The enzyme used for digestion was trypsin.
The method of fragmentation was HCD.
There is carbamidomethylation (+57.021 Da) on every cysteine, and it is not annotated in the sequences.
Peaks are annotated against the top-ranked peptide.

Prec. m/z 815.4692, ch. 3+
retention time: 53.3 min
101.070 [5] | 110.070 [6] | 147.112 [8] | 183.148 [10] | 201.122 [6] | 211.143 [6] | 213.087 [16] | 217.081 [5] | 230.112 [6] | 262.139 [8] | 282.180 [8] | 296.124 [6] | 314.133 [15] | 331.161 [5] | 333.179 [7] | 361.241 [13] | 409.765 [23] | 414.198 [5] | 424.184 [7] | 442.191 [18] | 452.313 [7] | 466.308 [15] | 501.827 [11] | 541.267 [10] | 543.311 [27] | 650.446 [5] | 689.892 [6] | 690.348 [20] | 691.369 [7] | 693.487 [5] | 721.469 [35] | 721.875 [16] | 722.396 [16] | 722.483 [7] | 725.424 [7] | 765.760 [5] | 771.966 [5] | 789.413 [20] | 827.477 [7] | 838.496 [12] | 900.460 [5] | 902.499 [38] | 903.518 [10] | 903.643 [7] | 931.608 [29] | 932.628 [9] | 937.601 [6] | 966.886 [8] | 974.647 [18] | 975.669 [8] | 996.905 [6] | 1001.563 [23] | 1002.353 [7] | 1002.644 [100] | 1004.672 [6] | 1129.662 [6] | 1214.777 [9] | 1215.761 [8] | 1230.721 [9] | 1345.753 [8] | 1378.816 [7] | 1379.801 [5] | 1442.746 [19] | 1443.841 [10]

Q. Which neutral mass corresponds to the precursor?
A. 2443.386 Da, from (m/z − 1.00728) × 3.

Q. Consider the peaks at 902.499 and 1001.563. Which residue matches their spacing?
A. Measured gap 99.064 versus residue mass 99.068: a match to valine (V).

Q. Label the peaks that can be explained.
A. y1 at 147.112 | y2 at 262.139 | y3 at 333.179 | y5 at 543.311 | y6 at 690.348 | y7 at 789.413 | y8 at 902.499 | y9 at 1001.563 | y13 at 1442.746 | y13²⁺ at 721.875 | b2 at 211.143 | b3 at 282.180 | b7 at 721.469 | b7²⁺ at 361.241 | b8²⁺ at 409.765 | b9 at 931.608 | b9²⁺ at 466.308 | b10 at 1002.644 | b10²⁺ at 501.827 | b14 at 1443.841 | y8-CH4SO at 838.496 | a2 at 183.148 | a10 at 974.647 | internal-PD at 213.087 | internal-DT at 217.081 | internal-TQ at 230.112 | internal-PDT-H2O at 296.124 | internal-PDT at 314.133 | internal-PDTQ at 442.191 | imm. Q at 101.070

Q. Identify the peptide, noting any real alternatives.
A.
- PLARLVAPLAPDTQVLVM[Oxidation]PLADK, 0.99

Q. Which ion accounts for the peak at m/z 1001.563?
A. The peak at m/z 1001.563 comes from y9, that is, the last 9 residues (VLVMPLADK), charge 1+.